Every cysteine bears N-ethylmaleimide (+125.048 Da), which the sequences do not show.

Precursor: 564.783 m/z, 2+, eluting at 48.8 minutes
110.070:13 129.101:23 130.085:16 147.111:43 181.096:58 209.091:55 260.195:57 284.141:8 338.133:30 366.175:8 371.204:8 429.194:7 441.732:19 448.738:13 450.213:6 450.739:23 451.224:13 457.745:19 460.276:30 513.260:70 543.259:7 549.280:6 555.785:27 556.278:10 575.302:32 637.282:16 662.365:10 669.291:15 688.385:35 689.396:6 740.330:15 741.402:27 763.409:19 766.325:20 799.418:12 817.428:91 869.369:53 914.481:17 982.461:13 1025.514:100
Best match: MT[-18.0106]PELDAEIK - 90%
Mods: dehydration on T2
Chemical formula: C49H81N11O17S
Theoretical neutral mass: 1127.5533 Da
Explained intensity: 56%
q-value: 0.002
Measured neutral mass: 1127.551 Da
Peak identities: y1 147.111; y2 260.195; y4 460.276; y5 575.302; y6 688.385; y7 817.428; y8 914.481; y8++ 457.745; b6 669.291; b7 740.330; b8 869.369; b9 982.461; y1-H2O 129.101; y1-NH3 130.085; y7-H2O 799.418; y8-H2O++ 448.738; a3 284.141; prec-H2O++ 555.785; int. T[-18.0106]P 181.096; int. ELDA 429.194

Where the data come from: The study's record names Yarrowia lipolytica and Rhodotorula toruloides. Sample conditions: strain: IFO0880; material: cells; method: label-free data-dependent acquisition, Orbitrap Fusion Lumos. Peptides were produced with trypsin as the protease. Ion dissociation was performed by HCD.